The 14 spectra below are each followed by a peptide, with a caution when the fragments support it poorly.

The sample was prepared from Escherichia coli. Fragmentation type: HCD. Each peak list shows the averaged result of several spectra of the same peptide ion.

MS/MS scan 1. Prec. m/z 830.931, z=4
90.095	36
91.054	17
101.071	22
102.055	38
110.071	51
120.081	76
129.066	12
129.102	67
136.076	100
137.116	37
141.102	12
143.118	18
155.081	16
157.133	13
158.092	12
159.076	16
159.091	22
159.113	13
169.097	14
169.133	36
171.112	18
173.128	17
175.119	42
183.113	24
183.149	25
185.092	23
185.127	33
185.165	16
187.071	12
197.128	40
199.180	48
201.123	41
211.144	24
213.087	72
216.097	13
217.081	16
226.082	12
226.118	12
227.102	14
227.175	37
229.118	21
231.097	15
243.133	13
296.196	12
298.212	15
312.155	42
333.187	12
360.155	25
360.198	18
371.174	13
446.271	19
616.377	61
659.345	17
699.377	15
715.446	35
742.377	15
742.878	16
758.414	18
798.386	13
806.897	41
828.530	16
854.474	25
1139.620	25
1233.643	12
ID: EVKELTERN(+0.98)GFAGYPVVTEENELVGIITGR, 85%
Residues the ladder does not order: E1-V2, K3-Y14, P15-E22, G25-I26, T28-G29
Matched peaks: {"y1": 175.119, "y3": 333.187, "y4": 446.271, "y6": 616.377, "y7": 715.446, "y8": 828.530, "b2": 229.118, "b14(2+)": 798.386, "y1-17": 158.092, "y16-18(2+)": 854.474, "a1": 102.055, "a2": 201.123, "PVV internal": 296.196, "imm(F)": 120.081, "imm(Y)": 136.076}

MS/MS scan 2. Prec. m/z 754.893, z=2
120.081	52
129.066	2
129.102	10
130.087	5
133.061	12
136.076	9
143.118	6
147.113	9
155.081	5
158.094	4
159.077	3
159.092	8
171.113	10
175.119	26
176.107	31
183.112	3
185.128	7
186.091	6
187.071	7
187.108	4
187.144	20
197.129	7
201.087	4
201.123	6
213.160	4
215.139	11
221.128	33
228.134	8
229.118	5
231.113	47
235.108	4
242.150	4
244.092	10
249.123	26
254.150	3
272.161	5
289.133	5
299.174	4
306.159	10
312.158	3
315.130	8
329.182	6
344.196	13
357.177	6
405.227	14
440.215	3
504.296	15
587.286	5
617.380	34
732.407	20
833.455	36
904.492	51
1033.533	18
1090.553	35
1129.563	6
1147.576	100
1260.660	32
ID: FTLGGEATDIVVMR, 99%
Residues the ladder does not order: F1-T2
Matched peaks: {"y1": 175.119, "y2": 306.159, "y3": 405.227, "y4": 504.296, "y5": 617.380, "y6": 732.407, "y7": 833.455, "y8": 904.492, "y9": 1033.533, "y10": 1090.553, "y11": 1147.576, "y12": 1260.660, "b2": 249.123, "y1-17": 158.094, "y2-17": 289.133, "y11-18": 1129.563, "b2-18": 231.113, "b3-18": 344.196, "b6-18": 587.286, "a2": 221.128, "LG-28 internal": 143.118, "GE-28 internal": 159.077, "LG internal": 171.113, "GE internal": 187.071, "TL-28 internal": 187.144, "TL-18 internal": 197.129, "EA internal": 201.087, "DI-28 internal": 201.123, "IV internal": 213.160, "TL internal": 215.139, "LGG internal": 228.134, "DI internal": 229.118, "GGE internal": 244.092, "TLG-18 internal": 254.150, "TLG internal": 272.161, "GGEA internal": 315.130, "TLGG internal": 329.182, "LGGE internal": 357.177, "imm(F)": 120.081}

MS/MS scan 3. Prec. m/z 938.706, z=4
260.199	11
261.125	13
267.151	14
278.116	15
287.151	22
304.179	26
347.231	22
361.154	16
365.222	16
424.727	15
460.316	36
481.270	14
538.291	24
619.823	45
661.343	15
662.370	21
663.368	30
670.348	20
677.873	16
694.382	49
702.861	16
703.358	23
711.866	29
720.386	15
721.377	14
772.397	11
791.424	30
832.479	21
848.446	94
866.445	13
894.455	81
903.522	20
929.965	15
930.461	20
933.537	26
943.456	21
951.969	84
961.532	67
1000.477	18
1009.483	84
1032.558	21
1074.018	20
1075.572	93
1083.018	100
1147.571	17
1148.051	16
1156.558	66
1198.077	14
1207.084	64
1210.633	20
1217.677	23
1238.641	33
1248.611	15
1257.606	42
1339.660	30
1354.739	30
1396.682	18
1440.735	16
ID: FRPYVGAGINYTTFFDN(+0.98)GFNDHGKEAGLSDLSLK, 95%
Residues the ladder does not order: F1-R2, P3-V5, G18-D21, G23-K24, G27-L28, S29-D30, L33-K34
Matched peaks: {"y2": 260.199, "y3": 347.231, "y4": 460.316, "y6": 662.370, "y8": 832.479, "y9": 903.522, "y10": 1032.558, "y12": 1217.677, "y13": 1354.739, "y13(2+)": 677.873, "y17(2+)": 894.455, "y18(2+)": 951.969, "y19(2+)": 1009.483, "y20(2+)": 1083.018, "y21(2+)": 1156.558, "y22(2+)": 1207.084, "y23(2+)": 1257.606, "b2": 304.179, "b5": 663.368, "b6": 720.386, "b7": 791.424, "b8": 848.446, "b8(2+)": 424.727, "b9": 961.532, "b9(2+)": 481.270, "b10": 1075.572, "b10(2+)": 538.291, "b11": 1238.641, "b11(2+)": 619.823, "b12(2+)": 670.348, "b13": 1440.735, "y18-17(2+)": 943.456, "y19-18(2+)": 1000.477, "y20-18(2+)": 1074.018, "y22-18(2+)": 1198.077, "b2-17": 287.151, "b6-17": 703.358, "b12-18(2+)": 661.343, "b13-18(2+)": 711.866, "a9": 933.537, "a11": 1210.633, "PY internal": 261.125, "NY internal": 278.116}

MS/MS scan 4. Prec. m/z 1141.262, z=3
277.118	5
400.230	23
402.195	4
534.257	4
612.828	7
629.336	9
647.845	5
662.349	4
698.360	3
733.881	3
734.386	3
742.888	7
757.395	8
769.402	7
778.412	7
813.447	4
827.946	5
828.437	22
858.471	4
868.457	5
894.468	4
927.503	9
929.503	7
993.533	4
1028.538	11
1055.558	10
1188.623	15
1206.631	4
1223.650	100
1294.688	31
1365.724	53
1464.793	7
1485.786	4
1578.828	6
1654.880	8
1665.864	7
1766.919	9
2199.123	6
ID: FEVGTKPVTQTPQAAVTSN(+0.98)VAAPAQVAQTQPQR, 99%
Residues the ladder does not order: F1-E2, V3-T5, P7-V8, T9-T11, P12-A14, T17-N19, P23-A24, T29-Q30, P31-R33
Matched peaks: {"y3": 400.230, "y5": 629.336, "y6": 757.395, "y7": 828.437, "y8": 927.503, "y9": 1055.558, "y11": 1223.650, "y12": 1294.688, "y12(2+)": 647.845, "y13": 1365.724, "y14": 1464.793, "b2": 277.118, "b5": 534.257, "b6": 662.349, "b8": 858.471, "b11": 1188.623, "b14(2+)": 742.888, "b15(2+)": 778.412, "b16": 1654.880, "b16(2+)": 827.946, "b22": 2199.123, "y11-17": 1206.631, "b13-18(2+)": 698.360, "b14-18(2+)": 733.881, "b14-17(2+)": 734.386, "b15-18(2+)": 769.402}

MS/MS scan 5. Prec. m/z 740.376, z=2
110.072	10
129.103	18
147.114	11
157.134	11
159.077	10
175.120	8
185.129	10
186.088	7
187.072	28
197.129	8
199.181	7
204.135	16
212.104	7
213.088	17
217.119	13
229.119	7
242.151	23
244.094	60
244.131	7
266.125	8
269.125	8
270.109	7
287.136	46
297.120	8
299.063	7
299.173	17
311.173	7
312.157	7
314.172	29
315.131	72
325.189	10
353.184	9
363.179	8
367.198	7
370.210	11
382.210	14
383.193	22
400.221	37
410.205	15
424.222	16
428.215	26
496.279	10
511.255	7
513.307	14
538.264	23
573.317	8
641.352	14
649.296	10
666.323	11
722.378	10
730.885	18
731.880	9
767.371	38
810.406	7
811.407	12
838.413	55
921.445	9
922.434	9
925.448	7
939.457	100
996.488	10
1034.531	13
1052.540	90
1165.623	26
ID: GEGAILTATQNGYGK, 99%
Residues the ladder does not order: G1-E2
Matched peaks: {"y1": 147.114, "y2": 204.135, "y3": 367.198, "y4": 424.222, "y5": 538.264, "y6": 666.323, "y7": 767.371, "y8": 838.413, "y9": 939.457, "y10": 1052.540, "y11": 1165.623, "b2": 187.072, "b3": 244.094, "b4": 315.131, "b5": 428.215, "y1-18": 129.103, "y6-17": 649.296, "y9-18": 921.445, "y9-17": 922.434, "y10-18": 1034.531, "b4-18": 297.120, "b5-18": 410.205, "a2": 159.077, "a4": 287.136, "a5": 400.221, "AI-28 internal": 157.134, "AI internal": 185.129, "GAI internal": 242.151}

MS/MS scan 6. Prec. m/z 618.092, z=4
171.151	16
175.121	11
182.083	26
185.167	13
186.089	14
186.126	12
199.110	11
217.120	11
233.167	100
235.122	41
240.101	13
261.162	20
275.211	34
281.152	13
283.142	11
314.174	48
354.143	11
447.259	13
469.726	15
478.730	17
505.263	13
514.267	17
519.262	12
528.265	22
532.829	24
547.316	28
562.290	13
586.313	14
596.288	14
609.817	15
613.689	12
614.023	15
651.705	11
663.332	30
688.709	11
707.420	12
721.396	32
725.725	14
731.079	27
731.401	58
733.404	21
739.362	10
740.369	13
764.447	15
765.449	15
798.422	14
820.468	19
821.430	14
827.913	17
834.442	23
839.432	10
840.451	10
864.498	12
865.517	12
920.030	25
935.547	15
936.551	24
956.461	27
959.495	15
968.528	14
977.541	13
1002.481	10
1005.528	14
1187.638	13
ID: FIQQNPGQLKKPLNSLTN(+0.98)GDKK, 90%
Residues the ladder does not order: F1-I2, P6-K11, P12-L16, G19-D20
Matched peaks: {"y2": 275.211, "y4": 447.259, "y5": 562.290, "y6": 663.332, "y11": 1187.638, "y17(2+)": 920.030, "y17(3+)": 613.689, "y18(3+)": 651.705, "b2": 261.162, "y9-18": 959.495, "a2": 233.167, "PGQ internal": 283.142, "y17(3+) 13C": 614.023}

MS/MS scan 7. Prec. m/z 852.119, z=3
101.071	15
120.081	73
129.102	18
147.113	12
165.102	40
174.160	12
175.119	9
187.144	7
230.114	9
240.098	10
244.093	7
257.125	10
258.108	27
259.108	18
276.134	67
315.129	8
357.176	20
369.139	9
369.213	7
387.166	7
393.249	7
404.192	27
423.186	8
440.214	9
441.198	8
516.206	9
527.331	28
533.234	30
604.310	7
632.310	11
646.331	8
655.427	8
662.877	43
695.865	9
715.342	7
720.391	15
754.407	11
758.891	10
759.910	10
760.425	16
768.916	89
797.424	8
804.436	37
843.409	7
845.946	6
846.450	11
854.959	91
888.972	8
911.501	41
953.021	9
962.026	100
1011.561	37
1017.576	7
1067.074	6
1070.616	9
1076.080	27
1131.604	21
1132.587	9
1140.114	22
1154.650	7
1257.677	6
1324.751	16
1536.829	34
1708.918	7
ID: FQQEVTITAPN(+0.98)GLHTRPAAQFVK, 99%
Residues the ladder does not order: F1-Q2, G12-L13, T15-Q20, F21-V22
Matched peaks: {"y1": 147.113, "y3": 393.249, "y9": 1017.576, "y10": 1154.650, "y12": 1324.751, "y12(2+)": 662.877, "y13(2+)": 720.391, "y14": 1536.829, "y14(2+)": 768.916, "y15(2+)": 804.436, "y16": 1708.918, "y16(2+)": 854.959, "y17(2+)": 911.501, "y18(2+)": 962.026, "y19(2+)": 1011.561, "y20(2+)": 1076.080, "y21(2+)": 1140.114, "b2": 276.134, "b3": 404.192, "b4": 533.234, "b5": 632.310, "y1-18": 129.102, "y14-18(2+)": 759.910, "y16-18(2+)": 845.946, "y18-18(2+)": 953.021, "y20-18(2+)": 1067.074, "y21-17(2+)": 1131.604, "b2-17": 259.108, "b3-17": 387.166, "b4-17": 516.206, "b6-18": 715.342, "a5": 604.310, "QE-28 internal": 230.114, "QE-18 internal": 240.098, "QQ internal": 257.125, "QE internal": 258.108, "QEV internal": 357.176, "imm(Q)": 101.071, "imm(F)": 120.081, "y16-18(2+) 13C": 846.450}

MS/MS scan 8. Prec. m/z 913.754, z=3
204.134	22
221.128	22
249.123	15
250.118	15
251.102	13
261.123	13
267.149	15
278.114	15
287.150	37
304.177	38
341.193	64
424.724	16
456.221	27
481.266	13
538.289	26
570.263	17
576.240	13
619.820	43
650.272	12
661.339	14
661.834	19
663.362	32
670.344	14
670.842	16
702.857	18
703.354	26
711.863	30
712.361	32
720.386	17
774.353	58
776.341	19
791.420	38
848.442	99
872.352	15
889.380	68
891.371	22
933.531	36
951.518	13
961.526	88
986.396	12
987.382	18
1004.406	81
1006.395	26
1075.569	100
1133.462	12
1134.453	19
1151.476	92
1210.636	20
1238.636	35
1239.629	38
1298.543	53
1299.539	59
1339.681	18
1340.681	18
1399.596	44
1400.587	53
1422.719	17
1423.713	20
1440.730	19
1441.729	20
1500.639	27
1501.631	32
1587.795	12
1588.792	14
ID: FRPYVGAGIN(+0.98)YTTFFDN(+0.98)GFNDHGK, 95%
Residues the ladder does not order: F1-R2, P3-V5, N10-Y11, G18-F19, G23-K24
Matched peaks: {"y2": 204.134, "y3": 341.193, "y4": 456.221, "y5": 570.263, "y7": 774.353, "y8": 889.380, "y9": 1004.406, "y10": 1151.476, "y10(2+)": 576.240, "y11": 1298.543, "y12": 1399.596, "y13": 1500.639, "b2": 304.177, "b5": 663.362, "b6": 720.386, "b7": 791.420, "b8": 848.442, "b8(2+)": 424.724, "b9": 961.526, "b9(2+)": 481.266, "b12(2+)": 670.842, "b14": 1588.792, "y8-17": 872.352, "y9-18": 986.396, "y9-17": 987.382, "y10-18": 1133.462, "y10-17": 1134.453, "b2-17": 287.150, "b6-17": 703.354, "b12-18(2+)": 661.834, "b13-18": 1423.713, "b13-18(2+)": 712.361, "a9": 933.531, "TF-28 internal": 221.128, "TF internal": 249.123, "PY internal": 261.123, "y11 13C": 1299.539, "y12 13C": 1400.587, "y13 13C": 1501.631}

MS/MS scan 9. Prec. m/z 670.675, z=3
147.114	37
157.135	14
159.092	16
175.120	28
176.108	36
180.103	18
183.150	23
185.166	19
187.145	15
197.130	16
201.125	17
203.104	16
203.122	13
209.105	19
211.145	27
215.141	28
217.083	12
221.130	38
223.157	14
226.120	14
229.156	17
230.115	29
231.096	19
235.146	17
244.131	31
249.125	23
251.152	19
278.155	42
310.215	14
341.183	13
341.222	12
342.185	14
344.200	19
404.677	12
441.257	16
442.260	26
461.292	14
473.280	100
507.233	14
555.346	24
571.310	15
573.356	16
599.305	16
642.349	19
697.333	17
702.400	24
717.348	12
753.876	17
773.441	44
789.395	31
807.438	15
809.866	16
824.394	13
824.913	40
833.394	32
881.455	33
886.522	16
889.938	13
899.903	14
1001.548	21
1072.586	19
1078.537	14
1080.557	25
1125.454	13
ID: FTLAALASTGRDINWDMK, 90%
Residues the ladder does not order: F1-T2, A7-D16
Matched peaks: {"y1": 147.114, "y2": 278.155, "y12(2+)": 697.333, "y13(2+)": 753.876, "y14(2+)": 789.395, "y15(2+)": 824.913, "y16(2+)": 881.455, "b2": 249.125, "b3-18": 344.200, "b11-17": 1072.586, "a2": 221.130, "imm(W)": 159.092}

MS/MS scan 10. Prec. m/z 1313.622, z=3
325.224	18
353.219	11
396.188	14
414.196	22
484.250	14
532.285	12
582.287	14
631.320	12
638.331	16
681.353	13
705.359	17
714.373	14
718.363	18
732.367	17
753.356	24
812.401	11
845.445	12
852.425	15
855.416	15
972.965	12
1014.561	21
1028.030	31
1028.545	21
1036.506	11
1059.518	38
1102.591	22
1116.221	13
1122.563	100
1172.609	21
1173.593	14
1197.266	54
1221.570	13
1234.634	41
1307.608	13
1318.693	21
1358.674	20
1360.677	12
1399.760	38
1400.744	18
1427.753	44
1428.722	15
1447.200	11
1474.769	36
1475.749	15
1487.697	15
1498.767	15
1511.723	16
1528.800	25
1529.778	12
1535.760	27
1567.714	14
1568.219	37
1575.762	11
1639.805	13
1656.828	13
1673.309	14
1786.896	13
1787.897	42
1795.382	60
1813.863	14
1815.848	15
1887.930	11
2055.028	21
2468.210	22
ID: FDDTNPVKEDIEYVESIKN(+0.98)DVEWLGFHWSGNVR, 85%
Residues the ladder does not order: F1-V7, D10-I17, K18-V21, G25-F26, S29-R33
Matched peaks: {"y5": 532.285, "y6": 718.363, "y7": 855.416, "y9": 1059.518, "y10": 1172.609, "y11": 1358.674, "y12": 1487.697, "y16(2+)": 972.965, "y24(2+)": 1447.200, "y25(2+)": 1511.723, "y26(2+)": 1575.762, "y32-17(2+)": 1887.930, "precursor-18(3+)": 1307.608}

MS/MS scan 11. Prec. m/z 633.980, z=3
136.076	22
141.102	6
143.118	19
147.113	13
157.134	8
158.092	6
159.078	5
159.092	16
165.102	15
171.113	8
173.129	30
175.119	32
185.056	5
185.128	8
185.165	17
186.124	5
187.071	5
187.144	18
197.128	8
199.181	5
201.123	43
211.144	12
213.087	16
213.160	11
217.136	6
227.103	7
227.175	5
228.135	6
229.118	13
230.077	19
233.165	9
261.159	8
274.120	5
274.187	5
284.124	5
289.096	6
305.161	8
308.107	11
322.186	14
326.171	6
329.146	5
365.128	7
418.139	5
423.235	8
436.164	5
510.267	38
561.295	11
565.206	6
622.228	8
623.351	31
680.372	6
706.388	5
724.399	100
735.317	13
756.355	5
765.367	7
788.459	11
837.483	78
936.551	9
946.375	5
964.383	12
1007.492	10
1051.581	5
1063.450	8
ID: FC(+57.02)GAEGLNN(+0.98)VITLSTFR, 80% / FC(+57.02)GAEGLN(+0.98)NVITLSTFR, 15%
Matched peaks, taking the likeliest candidate: {"y1": 175.119, "y2": 322.186, "y3": 423.235, "y4": 510.267, "y5": 623.351, "y6": 724.399, "y7": 837.483, "y8": 936.551, "y9": 1051.581, "b2": 308.107, "b3": 365.128, "b4": 436.164, "b5": 565.206, "b6": 622.228, "b7": 735.317, "b9": 964.383, "b10": 1063.450, "y1-17": 158.092, "y2-17": 305.161, "y6-18": 706.388, "b9-18": 946.375, "GL-28 internal": 143.118, "EG-28 internal": 159.078, "GL internal": 171.113, "LS-28 internal": 173.129, "VI-28 internal": 185.165, "EG internal": 187.071, "LS internal": 201.123, "VI internal": 213.160, "LN internal": 228.135, "NN(+0.98) internal": 230.077, "C(+57.02)GA internal": 289.096, "NN(+0.98)V internal": 329.146, "C(+57.02)GAE internal": 418.139}

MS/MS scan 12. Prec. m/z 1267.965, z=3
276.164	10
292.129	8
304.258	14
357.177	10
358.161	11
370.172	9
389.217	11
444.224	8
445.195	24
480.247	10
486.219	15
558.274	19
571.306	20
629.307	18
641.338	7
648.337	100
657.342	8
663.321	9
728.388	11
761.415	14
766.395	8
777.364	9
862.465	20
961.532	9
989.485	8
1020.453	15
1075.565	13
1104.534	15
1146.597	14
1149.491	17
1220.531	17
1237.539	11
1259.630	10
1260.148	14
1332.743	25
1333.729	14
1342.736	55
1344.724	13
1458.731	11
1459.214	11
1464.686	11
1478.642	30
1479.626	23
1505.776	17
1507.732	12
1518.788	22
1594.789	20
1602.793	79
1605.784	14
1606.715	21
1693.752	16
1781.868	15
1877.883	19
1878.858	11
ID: FLQFMVSPAFQNAIPTGNWM(+15.99)YPVANVTLPAGFEK, 90%
Residues the ladder does not order: F1-Q3, F4-V6, S7-I14, P15-M20, P22-V23, P29-A30, G31-F32, E33-K34
Matched peaks: {"y2": 276.164, "y4": 480.247, "y6": 648.337, "y7": 761.415, "y8": 862.465, "y9": 961.532, "y10": 1075.565, "y11": 1146.597, "y13": 1342.736, "y14": 1505.776, "y20(2+)": 1104.534, "y28(2+)": 1518.788, "b3": 389.217, "b6": 766.395, "b14": 1594.789, "b13-17": 1464.686, "PTGN internal": 370.172, "PAFQ internal": 444.224, "PAFQN internal": 558.274, "PAFQNA internal": 629.307}

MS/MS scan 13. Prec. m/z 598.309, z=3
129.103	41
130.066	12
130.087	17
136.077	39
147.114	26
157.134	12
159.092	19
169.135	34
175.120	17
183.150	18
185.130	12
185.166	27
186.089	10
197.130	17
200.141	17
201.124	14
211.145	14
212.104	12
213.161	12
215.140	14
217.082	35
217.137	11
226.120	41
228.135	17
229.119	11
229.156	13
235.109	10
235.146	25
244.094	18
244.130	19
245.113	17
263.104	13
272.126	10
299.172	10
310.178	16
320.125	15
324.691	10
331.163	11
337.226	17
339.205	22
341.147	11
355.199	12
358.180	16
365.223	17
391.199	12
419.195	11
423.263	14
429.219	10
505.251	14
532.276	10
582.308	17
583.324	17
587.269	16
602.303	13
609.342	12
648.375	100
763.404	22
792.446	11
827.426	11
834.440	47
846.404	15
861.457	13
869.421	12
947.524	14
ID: FDGVLANELADPQLYK, 99%
Residues the ladder does not order: F1-D2, A6-E8, P12-Q13
Matched peaks: {"y1": 147.114, "y2": 310.178, "y3": 423.263, "y5": 648.375, "y5(2+)": 324.691, "y6": 763.404, "y7": 834.440, "y8": 947.524, "b2": 263.104, "b3": 320.125, "b4": 419.195, "b5": 532.276, "b8": 846.404, "y1-18": 129.103, "y1-17": 130.087, "a2": 235.109, "a4": 391.199, "DGV internal": 272.126, "LAN internal": 299.172, "PQL internal": 339.205, "DPQ internal": 341.147, "imm(Y)": 136.077}

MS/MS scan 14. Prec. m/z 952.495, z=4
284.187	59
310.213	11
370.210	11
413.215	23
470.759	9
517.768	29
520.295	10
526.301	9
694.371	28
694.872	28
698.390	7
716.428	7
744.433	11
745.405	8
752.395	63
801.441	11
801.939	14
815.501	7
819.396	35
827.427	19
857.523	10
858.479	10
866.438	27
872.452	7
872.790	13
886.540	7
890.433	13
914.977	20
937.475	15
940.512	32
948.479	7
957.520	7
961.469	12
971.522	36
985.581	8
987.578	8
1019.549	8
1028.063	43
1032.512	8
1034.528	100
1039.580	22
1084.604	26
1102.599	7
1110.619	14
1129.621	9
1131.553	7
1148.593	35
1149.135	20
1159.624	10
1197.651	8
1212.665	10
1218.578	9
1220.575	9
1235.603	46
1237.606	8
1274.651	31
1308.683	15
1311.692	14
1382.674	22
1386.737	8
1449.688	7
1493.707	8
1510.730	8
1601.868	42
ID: GAIQKAEEIVASNPEKYLLLQ(+0.98)QFSNPANPEIHEK, 90% / GAIQKAEEIVASNPEKYLLLQQFSN(+0.98)PANPEIHEK, 5%
Residues the ladder does not order: G1-Q4, K5-E7, P14-Y17, S24-N25, P29-E30, H32-K34
Matched peaks, taking the likeliest candidate: {"y3": 413.215, "y4": 526.301, "y6": 752.395, "y7": 866.438, "y8": 937.475, "y9": 1034.528, "y9(2+)": 517.768, "y11": 1235.603, "y12": 1382.674, "y13": 1510.730, "b4": 370.210, "b7": 698.390, "b8": 827.427, "b9": 940.512, "b9(2+)": 470.759, "b10": 1039.580, "b10(2+)": 520.295, "b11": 1110.619, "b12": 1197.651, "b13": 1311.692, "b17(2+)": 914.977, "b18(2+)": 971.522, "b19(2+)": 1028.063, "b20(2+)": 1084.604, "b21(2+)": 1149.135, "y10-17": 1131.553, "y11-17": 1218.578, "y13-17": 1493.707, "b19-17(2+)": 1019.549, "PEKYLL internal": 744.433}